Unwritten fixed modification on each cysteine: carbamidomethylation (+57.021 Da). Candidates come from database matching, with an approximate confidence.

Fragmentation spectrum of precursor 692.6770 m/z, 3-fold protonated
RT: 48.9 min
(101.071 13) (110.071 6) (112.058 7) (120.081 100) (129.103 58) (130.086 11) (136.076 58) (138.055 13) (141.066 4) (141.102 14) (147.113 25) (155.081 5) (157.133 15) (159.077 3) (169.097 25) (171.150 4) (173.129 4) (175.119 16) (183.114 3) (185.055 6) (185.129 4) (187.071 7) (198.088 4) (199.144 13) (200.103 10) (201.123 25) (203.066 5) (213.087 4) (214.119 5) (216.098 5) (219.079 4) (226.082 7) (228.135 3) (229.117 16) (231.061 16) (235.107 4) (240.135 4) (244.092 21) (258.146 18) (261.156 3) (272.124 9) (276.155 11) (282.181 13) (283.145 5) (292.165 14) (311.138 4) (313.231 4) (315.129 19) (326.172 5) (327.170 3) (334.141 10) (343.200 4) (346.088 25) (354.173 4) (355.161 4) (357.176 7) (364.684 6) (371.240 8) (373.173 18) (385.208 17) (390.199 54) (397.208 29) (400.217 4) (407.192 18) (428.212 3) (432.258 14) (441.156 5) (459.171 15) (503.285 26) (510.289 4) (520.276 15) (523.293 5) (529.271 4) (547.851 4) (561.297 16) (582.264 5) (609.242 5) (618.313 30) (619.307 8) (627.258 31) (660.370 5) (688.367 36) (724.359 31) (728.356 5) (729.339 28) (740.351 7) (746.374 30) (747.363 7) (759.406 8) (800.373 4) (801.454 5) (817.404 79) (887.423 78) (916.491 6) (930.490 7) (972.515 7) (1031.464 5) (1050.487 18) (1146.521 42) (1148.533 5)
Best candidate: YKDLPAIDDDLAQDINEK
Chance of being right: 99%
Other contenders: -
Modifications: none
Explained intensity: 53%
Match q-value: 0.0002
Protein: Trigger factor (tig, S5ZTX2)
Precursor neutral mass: 2075.009 Da
Explained peaks: 101.071: Imm-Q; 129.103: y1-H2O; 130.086: y1-NH3; 136.076: Imm-Y; 147.113: y1; 258.146: y2-H2O; 276.155: y2; 282.181: internal LPA; 292.165: b2; 315.129: internal AQD; 326.172: internal DLP; 346.088: internal DDD; 357.176: internal QDI; 364.684: y6-H2O(2+); 373.173: y3-NH3; 390.199: y3; 397.208: internal DLPA; 407.192: b3; 428.212: internal DLAQ; 459.171: internal IDDD; 503.285: y4; 520.276: b4; 618.313: y5; 627.258: internal PAIDDD; 660.370: a6; 688.367: b6; 728.356: y6-H2O; 729.339: y6-NH3; 746.374: y6; 800.373: y7-NH3; 801.454: b7; 817.404: y7; 916.491: b8; 930.490: y8; 1146.521: b10
Probable co-eluting peptide: ADFYYYEGLSR (2+, m/z 692.32): 175.119: y1; 187.071: b2; 334.141: b3; 432.258: y4; 561.297: y5; 724.359: y6; 887.423: y7; 1050.487: y8

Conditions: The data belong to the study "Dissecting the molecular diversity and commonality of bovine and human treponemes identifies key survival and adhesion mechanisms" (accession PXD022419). Recorded for this sample: organism: Treponema pedis; material: cell pellet. The protein sample was treated with trypsin for digestion. The mass spectrometer used for acquisition was Q Exactive.